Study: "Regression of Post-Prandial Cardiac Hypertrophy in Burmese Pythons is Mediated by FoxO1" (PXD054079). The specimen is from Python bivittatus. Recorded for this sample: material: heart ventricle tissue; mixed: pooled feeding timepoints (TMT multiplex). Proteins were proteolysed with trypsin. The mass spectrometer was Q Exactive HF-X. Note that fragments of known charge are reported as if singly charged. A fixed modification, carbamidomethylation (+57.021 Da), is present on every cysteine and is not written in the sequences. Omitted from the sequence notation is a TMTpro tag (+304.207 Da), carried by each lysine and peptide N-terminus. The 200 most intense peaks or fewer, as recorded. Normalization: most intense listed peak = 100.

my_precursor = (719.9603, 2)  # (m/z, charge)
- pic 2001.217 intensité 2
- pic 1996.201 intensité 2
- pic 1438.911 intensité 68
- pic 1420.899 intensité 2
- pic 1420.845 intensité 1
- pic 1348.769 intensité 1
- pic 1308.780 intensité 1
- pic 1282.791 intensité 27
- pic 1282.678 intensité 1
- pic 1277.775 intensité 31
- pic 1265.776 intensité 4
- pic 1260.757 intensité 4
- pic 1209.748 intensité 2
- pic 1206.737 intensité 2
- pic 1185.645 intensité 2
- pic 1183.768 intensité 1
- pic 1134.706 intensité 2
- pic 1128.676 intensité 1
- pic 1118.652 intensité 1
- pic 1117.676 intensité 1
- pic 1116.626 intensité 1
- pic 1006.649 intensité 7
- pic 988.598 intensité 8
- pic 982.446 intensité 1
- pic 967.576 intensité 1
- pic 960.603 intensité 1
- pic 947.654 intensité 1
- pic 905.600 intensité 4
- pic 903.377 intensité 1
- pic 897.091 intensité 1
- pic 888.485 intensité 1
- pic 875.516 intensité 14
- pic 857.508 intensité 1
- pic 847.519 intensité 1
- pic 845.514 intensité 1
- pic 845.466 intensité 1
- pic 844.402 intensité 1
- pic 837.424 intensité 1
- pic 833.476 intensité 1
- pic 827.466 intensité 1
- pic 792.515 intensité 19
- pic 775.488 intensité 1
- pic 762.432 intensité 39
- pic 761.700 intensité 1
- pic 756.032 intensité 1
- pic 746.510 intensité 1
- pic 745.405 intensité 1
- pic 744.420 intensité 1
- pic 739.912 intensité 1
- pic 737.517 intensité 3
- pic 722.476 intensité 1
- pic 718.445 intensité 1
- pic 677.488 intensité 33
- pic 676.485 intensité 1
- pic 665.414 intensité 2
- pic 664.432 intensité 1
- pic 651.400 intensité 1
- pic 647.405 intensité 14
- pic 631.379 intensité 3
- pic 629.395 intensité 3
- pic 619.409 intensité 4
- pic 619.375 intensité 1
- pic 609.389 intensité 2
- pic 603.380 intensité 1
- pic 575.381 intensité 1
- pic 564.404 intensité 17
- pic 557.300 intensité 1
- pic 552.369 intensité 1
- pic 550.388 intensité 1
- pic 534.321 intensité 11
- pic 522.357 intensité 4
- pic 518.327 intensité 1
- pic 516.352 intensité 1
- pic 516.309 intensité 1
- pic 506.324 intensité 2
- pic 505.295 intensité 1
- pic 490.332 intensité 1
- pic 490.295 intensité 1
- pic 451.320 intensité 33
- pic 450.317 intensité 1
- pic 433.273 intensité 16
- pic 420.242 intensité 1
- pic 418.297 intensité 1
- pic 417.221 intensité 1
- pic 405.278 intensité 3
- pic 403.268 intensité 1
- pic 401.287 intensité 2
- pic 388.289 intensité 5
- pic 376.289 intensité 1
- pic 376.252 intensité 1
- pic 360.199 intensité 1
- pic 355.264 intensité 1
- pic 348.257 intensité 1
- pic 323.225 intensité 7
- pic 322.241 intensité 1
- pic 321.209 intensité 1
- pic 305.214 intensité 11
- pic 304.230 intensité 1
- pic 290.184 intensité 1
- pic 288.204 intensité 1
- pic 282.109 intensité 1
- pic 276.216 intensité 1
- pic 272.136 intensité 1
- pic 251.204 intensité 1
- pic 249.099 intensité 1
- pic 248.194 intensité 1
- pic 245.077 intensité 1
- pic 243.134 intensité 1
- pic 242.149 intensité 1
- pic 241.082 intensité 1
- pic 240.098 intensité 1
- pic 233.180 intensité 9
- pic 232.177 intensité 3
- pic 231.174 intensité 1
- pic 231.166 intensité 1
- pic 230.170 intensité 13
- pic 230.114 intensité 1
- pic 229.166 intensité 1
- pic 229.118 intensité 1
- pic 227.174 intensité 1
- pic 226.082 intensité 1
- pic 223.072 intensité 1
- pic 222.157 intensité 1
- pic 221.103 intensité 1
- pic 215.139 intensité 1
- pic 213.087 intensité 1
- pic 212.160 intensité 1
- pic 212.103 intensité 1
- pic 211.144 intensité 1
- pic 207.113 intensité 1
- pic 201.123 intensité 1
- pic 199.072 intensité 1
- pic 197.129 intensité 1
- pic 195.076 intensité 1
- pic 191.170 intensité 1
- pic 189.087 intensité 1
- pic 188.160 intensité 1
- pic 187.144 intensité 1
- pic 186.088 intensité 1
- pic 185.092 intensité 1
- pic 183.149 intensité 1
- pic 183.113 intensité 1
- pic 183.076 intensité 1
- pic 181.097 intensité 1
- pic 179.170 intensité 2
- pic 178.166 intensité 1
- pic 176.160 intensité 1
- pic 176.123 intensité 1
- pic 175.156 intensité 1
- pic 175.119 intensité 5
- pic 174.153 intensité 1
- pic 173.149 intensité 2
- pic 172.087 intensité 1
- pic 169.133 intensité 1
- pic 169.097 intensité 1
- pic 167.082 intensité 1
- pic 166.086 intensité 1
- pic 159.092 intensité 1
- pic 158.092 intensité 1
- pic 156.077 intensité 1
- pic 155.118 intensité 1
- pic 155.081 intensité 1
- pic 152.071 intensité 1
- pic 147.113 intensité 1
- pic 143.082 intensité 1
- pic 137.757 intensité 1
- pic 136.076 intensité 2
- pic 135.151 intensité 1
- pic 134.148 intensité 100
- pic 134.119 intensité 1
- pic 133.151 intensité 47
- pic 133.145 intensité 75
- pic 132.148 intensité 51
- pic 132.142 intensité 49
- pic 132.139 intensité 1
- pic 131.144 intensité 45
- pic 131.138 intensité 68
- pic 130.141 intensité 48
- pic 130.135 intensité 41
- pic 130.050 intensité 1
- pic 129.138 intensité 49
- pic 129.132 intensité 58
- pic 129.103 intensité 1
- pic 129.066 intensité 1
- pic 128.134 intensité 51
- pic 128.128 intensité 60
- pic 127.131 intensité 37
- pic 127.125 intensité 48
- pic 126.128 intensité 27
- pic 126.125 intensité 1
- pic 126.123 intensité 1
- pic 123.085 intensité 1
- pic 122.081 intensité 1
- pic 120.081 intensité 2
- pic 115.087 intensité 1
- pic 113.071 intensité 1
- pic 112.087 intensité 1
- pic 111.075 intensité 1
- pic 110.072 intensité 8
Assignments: {"451.320": "y1 +K", "564.404": "y2 +I", "677.488": "y3 +I", "792.515": "y4 +N[Deamidated]", "905.600": "y5 +L", "1006.649": "y6 +T", "433.273": "b1 +Q", "534.321": "b2 +T", "647.405": "b3 +L", "762.432": "b4 +N[Deamidated]", "875.516": "b5 +I", "988.598": "b6 +I", "775.488": "y4-NH3", "516.309": "b2-H2O", "629.395": "b3-H2O", "744.420": "b4-H2O", "745.405": "b4-NH3", "857.508": "b5-H2O", "405.278": "a1", "506.324": "a2", "619.409": "a3", "847.519": "a5", "960.603": "a6", "1438.911": "prec", "187.144": "internal TL-CO", "197.129": "internal TL-H2O", "201.123": "internal LN[Deamidated]-CO", "215.139": "internal TL", "227.174": "internal II", "229.118": "internal LN[Deamidated]", "305.214": "whole tag", "126.123": "tag reporter", "126.125": "tag reporter", "126.128": "tag reporter", "127.125": "tag reporter", "127.131": "tag reporter", "128.128": "tag reporter", "128.134": "tag reporter", "129.132": "tag reporter", "129.138": "tag reporter", "130.135": "tag reporter", "130.141": "tag reporter", "131.138": "tag reporter", "131.144": "tag reporter", "132.139": "tag reporter", "132.142": "tag reporter", "132.148": "tag reporter", "133.145": "tag reporter", "133.151": "tag reporter", "134.148": "tag reporter", "135.151": "tag reporter"}
Assignment: QTLN[Deamidated]IIK
Certainty: 0.99
Mods: deamidation on N4; Formula: C53[13C]14H117N11[15N]4O18; Precursor error: +0.6 ppm; Matched intensity: 84%; Cleavages seen: 6 of 6; Source protein: Alpha-2-HS-glycoprotein (AHSG, A0A9F2WAQ5); Location: 54-60; Taxon: Python bivittatus; Precursor neutral mass: 1437.906 Da; Order taken from the database: none